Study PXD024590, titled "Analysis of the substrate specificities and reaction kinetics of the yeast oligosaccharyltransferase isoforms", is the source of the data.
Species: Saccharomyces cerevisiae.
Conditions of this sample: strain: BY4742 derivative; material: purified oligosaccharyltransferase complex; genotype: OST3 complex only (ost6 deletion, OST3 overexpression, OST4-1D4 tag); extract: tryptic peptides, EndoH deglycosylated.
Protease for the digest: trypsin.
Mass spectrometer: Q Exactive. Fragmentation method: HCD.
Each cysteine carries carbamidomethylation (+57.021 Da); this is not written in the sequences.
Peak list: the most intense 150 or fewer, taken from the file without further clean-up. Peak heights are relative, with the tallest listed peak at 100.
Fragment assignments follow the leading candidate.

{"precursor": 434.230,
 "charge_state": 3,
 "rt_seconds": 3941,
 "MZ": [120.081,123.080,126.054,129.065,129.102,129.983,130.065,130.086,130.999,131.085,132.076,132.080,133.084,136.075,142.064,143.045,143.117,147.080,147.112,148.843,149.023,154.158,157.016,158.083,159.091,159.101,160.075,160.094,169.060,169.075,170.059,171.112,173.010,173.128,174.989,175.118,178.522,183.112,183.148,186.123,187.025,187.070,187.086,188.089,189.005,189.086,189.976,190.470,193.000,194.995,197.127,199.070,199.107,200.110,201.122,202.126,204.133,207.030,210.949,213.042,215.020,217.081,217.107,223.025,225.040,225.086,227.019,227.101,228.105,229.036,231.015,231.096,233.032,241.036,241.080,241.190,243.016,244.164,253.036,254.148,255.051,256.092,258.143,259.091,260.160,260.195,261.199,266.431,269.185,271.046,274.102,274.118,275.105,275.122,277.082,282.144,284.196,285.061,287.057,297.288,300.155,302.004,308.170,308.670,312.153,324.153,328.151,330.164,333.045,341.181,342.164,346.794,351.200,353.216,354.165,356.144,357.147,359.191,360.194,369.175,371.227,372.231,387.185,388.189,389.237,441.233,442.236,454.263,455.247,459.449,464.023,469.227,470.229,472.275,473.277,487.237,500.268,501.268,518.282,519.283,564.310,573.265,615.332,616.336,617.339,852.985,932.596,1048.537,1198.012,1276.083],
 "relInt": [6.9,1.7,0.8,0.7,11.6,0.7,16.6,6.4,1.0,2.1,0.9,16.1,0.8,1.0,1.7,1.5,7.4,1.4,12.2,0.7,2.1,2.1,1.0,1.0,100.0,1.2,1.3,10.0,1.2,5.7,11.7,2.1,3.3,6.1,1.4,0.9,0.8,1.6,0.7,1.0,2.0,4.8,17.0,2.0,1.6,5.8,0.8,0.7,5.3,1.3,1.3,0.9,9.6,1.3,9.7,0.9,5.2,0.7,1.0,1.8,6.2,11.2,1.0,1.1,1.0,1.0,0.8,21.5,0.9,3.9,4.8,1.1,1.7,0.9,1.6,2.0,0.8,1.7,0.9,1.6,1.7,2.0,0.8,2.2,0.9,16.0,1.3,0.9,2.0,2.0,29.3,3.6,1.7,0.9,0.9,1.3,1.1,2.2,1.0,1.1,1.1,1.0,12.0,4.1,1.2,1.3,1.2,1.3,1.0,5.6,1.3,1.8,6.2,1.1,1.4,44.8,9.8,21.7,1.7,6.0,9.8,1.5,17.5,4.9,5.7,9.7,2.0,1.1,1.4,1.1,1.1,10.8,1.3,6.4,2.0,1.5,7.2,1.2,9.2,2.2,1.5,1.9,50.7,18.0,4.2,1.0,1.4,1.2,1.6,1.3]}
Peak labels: 129.10 = y1-H2O | 130.09 = y1-NH3 | 143.12 = int. GI-CO | 147.11 = y1 | 159.09 = immonium W | 160.09 = immonium W isotope | 169.06 = int. EG-H2O | 171.11 = int. GI | 173.13 = a2 | 183.11 = b2-H2O | 187.07 = int. EG | 189.09 = int. SE-CO | 199.07 = int. SE-H2O | 199.11 = int. PE-CO | 200.11 = int. PE-CO isotope | 201.12 = b2 | 202.13 = b2 isotope | 217.08 = int. SE | 227.10 = int. PE | 228.11 = int. PE isotope | 231.10 = int. EE-CO | 241.08 = int. EE-H2O | 256.09 = int. SEG-H2O | 259.09 = int. EE | 260.20 = y2 | 261.20 = y2 isotope | 274.10 = int. SEG | 275.11 = int. SEG isotope | 282.14 = int. EGI-H2O | 300.16 = int. EGI | 308.17 = y5 2+ | 308.67 = y5 2+ isotope | 312.15 = b3-H2O | 330.16 = b3 | 356.14 = int. PEE | 357.15 = int. PEE isotope | 359.19 = a4 | 360.19 = a4 isotope | 369.18 = b4-H2O | 371.23 = y3-H2O | 372.23 = y3-H2O isotope | 387.19 = b4 | 388.19 = b4 isotope | 389.24 = y3 | 469.23 = int. PEEI | 470.23 = int. PEEI isotope | 472.28 = a5 | 473.28 = a5 isotope | 500.27 = b5 | 501.27 = b5 isotope | 518.28 = y4 | 519.28 = y4 isotope | 615.33 = y5 | 616.34 = y5 isotope | 617.34 = y5 2nd isotope
Rank 1: ISEGIWPEEIK (0.99)
PTMs: none | Monoisotopic mass: 1299.6711 Da | Matched intensity: 70% | Cleavages seen: 9 of 10 | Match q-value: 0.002 | Source protein: Dolichyl-diphosphooligosaccharide--protein glycosyltransferase subunit STT3 (STT3, P39007) | Stretches of unproven order: I1-S2